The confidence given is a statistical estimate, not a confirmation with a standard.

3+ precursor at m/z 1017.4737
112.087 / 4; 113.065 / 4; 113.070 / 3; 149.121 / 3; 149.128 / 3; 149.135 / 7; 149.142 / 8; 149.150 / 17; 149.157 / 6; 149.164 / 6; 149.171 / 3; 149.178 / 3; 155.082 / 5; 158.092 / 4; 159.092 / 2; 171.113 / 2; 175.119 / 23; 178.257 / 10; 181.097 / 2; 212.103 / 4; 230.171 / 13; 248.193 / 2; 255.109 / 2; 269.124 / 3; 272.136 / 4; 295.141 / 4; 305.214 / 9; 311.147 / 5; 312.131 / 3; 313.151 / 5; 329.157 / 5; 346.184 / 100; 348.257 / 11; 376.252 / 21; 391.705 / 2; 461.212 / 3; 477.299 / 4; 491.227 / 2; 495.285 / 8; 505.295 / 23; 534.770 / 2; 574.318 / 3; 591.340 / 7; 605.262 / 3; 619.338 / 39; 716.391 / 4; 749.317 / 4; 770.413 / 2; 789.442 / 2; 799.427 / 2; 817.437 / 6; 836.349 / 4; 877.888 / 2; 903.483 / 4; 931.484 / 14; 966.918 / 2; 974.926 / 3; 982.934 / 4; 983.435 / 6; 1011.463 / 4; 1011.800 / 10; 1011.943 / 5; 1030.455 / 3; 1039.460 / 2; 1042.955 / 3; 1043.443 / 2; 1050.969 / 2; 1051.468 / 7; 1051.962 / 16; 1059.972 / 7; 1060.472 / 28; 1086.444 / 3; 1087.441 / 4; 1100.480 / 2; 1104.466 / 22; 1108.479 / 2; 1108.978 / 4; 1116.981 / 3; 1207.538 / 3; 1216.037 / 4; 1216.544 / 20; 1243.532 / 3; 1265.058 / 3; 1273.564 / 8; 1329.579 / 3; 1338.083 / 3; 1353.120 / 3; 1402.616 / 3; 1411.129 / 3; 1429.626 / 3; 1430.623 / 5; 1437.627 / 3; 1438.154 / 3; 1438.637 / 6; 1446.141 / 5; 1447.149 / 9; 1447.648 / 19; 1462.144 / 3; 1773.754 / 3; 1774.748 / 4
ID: (tmtpro)-AENPTNPGPGGSGYWRPGNSGSGSDGNR selected as M+1
Confidence: 0.70
Other contenders: something else (0.30)
Precursor neutral mass: 3049.399 Da (M+1 peak)
Ion assignments: 112.087 = Imm-R-17 | 155.082 = int(PG) | 158.092 = y1-17 | 159.092 = Imm-W | 175.119 = y1 | 212.103 = int(NP) | 269.124 = int(NPG) | 272.136 = y2-17 | 295.141 = int(NPT-18) | 305.214 = whole tag | 313.151 = int(NPT) | 329.157 = y3-17 | 346.184 = y3 | 348.257 = a1 | 376.252 = b1 | 461.212 = y4 | 477.299 = a2 | 505.295 = b2 | 591.340 = a3 | 605.262 = y6 | 619.338 = b3 | 716.391 = b4 | 749.317 = y8 | 789.442 = a5 | 799.427 = b5-18 | 817.437 = b5 | 836.349 = y9 | 903.483 = a6 | 931.484 = b6 | 982.934 = y20^2+ | 983.435 = y20^2+ isotope | 1050.969 = y22-18^2+ | 1051.468 = y22-18^2+ isotope | 1051.962 = y22-18^2+ 2nd isotope | 1059.972 = y22^2+ | 1060.472 = y22^2+ isotope | 1087.441 = y12-17 | 1104.466 = y12 | 1108.479 = y23-17^2+ | 1108.978 = y23-17^2+ isotope | 1207.538 = y25-17^2+ | 1216.037 = y25^2+ | 1216.544 = y25^2+ isotope | 1243.532 = y13-17 | 1429.626 = y14-17 | 1430.623 = y14-17 isotope | 1438.154 = b27^2+

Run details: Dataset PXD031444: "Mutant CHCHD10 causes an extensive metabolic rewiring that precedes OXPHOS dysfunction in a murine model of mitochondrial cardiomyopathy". The specimen is from Mus musculus. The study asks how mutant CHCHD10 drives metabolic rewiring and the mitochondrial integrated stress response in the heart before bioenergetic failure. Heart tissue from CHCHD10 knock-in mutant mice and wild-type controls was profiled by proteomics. The sample: material: heart. Enzymatic digestion was performed using trypsin. The measurements used Orbitrap Fusion Lumos as the mass spectrometer and HCD for fragmentation.